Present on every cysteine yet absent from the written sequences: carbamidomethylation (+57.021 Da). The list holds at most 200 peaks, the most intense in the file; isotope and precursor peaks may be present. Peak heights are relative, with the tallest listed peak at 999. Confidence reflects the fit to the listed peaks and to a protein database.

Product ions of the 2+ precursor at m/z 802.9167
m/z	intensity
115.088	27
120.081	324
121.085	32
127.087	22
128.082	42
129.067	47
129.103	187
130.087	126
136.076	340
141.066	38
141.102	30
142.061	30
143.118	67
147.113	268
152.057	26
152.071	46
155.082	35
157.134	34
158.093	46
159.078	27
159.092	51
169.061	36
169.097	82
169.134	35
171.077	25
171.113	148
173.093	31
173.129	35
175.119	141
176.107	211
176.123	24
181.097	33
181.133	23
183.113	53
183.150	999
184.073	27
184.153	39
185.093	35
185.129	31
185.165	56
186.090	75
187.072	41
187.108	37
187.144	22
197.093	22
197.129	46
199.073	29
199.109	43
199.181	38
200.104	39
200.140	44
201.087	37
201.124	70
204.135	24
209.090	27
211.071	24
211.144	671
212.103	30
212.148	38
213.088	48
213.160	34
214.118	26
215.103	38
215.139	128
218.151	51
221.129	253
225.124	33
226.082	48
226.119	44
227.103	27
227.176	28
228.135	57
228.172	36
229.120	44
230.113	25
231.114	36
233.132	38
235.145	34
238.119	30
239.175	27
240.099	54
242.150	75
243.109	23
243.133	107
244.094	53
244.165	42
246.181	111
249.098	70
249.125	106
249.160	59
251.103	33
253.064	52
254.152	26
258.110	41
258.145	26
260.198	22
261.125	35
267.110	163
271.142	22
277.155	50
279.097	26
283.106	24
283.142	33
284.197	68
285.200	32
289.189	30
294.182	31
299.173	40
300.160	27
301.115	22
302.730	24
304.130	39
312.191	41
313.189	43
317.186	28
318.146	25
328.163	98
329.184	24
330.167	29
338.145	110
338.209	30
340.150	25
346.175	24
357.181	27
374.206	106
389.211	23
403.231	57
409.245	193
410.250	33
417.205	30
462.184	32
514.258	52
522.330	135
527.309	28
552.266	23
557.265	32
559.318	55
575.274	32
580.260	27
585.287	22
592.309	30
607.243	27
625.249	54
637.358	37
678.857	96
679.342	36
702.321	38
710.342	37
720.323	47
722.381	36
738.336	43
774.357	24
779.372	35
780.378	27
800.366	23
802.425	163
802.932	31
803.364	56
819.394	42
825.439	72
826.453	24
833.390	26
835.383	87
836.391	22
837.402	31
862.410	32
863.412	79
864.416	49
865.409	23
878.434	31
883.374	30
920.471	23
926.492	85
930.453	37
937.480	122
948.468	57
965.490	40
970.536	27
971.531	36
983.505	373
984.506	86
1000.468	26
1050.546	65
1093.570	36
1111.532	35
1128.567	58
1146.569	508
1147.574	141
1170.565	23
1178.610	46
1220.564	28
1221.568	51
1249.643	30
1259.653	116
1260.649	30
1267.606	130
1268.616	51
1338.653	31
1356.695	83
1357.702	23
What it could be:
1. FTPLYGTSTDIYVK | 99%
Error: +3.4 ppm | Backbone bonds with an ion: 11 of 13 | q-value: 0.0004 | Protein: TLDc domain-containing protein (CELE_Y39A3CL.4, A0A8S4QCF9) | Residues: 93-106 | Species: Caenorhabditis elegans | Residues the ladder does not order: F1-T2, S8-T9
Annotated peaks:
ion	m/z
y1	147.113
y2	246.181
y3	409.245
y4	522.330
y5	637.358
y7	825.439
y8	926.492
y9	983.505
y10	1146.569
y11	1259.653
y12	1356.695
y12 2+	678.857
b2	249.125
b3	346.175
b6	679.342
y1-H2O	129.103
y1-NH3	130.087
y2-H2O	228.172
y9-H2O	965.490
y10-H2O	1128.567
b2-H2O	231.114
b3-H2O	328.163
a2	221.129
internal-TPL-H2O	294.182
internal-TPL	312.191
internal-TDI	330.167
internal-PLY	374.206
Imm-F	120.081
Imm-Y	136.076
Imm-F isotope	121.085
y3 isotope	410.250
y9 isotope	984.506
y10 isotope	1147.574
y11 isotope	1260.649
y12 isotope	1357.702

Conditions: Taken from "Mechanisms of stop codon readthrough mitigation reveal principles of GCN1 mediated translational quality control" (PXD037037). The study's record names Caenorhabditis elegans and Homo sapiens. Digestion: trypsin. Instrument used: Q Exactive HF. Fragmentation used: HCD.